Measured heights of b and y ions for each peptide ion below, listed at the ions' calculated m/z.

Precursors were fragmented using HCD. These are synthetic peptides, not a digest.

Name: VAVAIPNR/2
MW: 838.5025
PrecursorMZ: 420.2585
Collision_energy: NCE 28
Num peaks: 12
171.113 780 b2
175.119 100 y1
250.153 63 y4(2+)
270.181 233 b3
335.206 66 y6(2+)
341.218 158 b4
370.724 55 y7(2+)
386.215 866 y3
499.299 420 y4
570.336 999 y5
669.404 783 y6
740.441 300 y7

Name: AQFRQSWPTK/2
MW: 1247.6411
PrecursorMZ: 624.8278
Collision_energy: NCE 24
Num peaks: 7
147.113 244 y1
200.103 64 b2
345.213 849 y3
551.775 50 b9(2+)
904.442 999 b7
1049.553 65 y8
1102.543 172 b9

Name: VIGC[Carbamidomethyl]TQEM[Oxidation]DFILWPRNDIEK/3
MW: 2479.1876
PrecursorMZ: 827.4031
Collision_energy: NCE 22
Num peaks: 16
147.113 50 y1
213.160 356 b2
270.181 52 b3
430.212 40 b4
529.275 76 y8(2+)
531.260 36 b5
715.893 69 y11(2+)
773.407 60 y12(2+)
788.361 34 b7
846.924 101 y13(2+)
911.446 152 y14(2+)
975.475 121 y15(2+)
1025.999 279 y16(2+)
1103.027 91 b18(2+)
1106.014 64 y17(2+)
1134.525 999 y18(2+)

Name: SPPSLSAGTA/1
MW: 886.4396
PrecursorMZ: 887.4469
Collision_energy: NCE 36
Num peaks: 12
185.092 999 b2
191.103 25 y2
248.124 26 y3
282.145 511 b3
369.177 365 b4
482.261 389 b5
569.293 61 b6
640.330 42 b7
697.352 31 b8
703.362 73 y8
798.399 22 b9
800.415 278 y9

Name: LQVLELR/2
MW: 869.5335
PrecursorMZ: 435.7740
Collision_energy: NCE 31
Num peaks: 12
175.119 117 y1
242.150 363 b2
265.668 22 y4(2+)
288.203 314 y2
315.203 2 y5(2+)
341.218 34 b3
379.232 1 y6(2+)
417.246 109 y3
454.302 1 b4
530.330 357 y4
629.398 999 y5
757.457 145 y6

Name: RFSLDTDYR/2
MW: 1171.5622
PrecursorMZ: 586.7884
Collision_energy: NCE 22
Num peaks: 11
175.119 20 y1
304.177 2 b2
338.182 999 y2
504.293 3 b4
554.257 76 y4
619.320 87 b5
720.367 3 b6
835.394 496 b7
869.400 3 y7
998.458 9 b8
1016.468 9 y8

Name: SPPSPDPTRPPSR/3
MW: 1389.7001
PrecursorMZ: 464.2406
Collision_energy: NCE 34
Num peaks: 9
175.119 86 y1
185.092 168 b2
282.145 25 b3
405.733 605 y7(2+)
456.257 61 y4
511.773 174 y9(2+)
555.289 162 y10(2+)
603.815 999 y11(2+)
810.458 13 y7

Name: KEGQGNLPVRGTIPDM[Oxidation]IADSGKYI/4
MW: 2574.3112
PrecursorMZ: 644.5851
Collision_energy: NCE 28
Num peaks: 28
132.102 108 y1
258.145 34 b2
295.165 151 y2
315.166 9 b3
364.190 18 b7(2+)
423.260 54 y3
443.225 16 b4
480.282 72 y4
540.301 18 b10(2+)
567.314 192 y5
570.626 24 b16(3+)
614.289 59 b6
619.336 204 b12(2+)
675.878 999 b13(2+)
682.341 319 y6
724.404 19 b14(2+)
727.373 48 b7
753.378 395 y7
754.391 200 y21(3+)
773.398 53 y22(3+)
781.918 874 b15(2+)
816.413 41 y23(3+)
824.426 78 b8
855.436 437 b16(2+)
866.462 101 y8
911.978 35 b17(2+)
947.496 16 b18(2+)
1005.010 17 b19(2+)

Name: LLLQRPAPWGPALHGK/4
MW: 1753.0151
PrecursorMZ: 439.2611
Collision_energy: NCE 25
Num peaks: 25
147.113 22 y1
204.134 83 y2
227.175 456 b2
311.687 570 y6(2+)
321.512 51 y9(3+)
340.198 390 y7(2+)
341.193 129 y3
396.758 36 b7(2+)
429.575 30 y12(3+)
433.238 28 y8(2+)
472.262 107 y13(3+)
481.764 337 y9(2+)
509.956 999 y14(3+)
525.314 156 y5
547.651 268 y15(3+)
565.809 40 y11(2+)
566.835 100 b10(2+)
622.367 633 y6
643.859 107 y12(2+)
679.389 730 y7
707.889 301 y13(2+)
764.431 94 y14(2+)
792.509 52 b7
865.468 182 y8
962.521 77 y9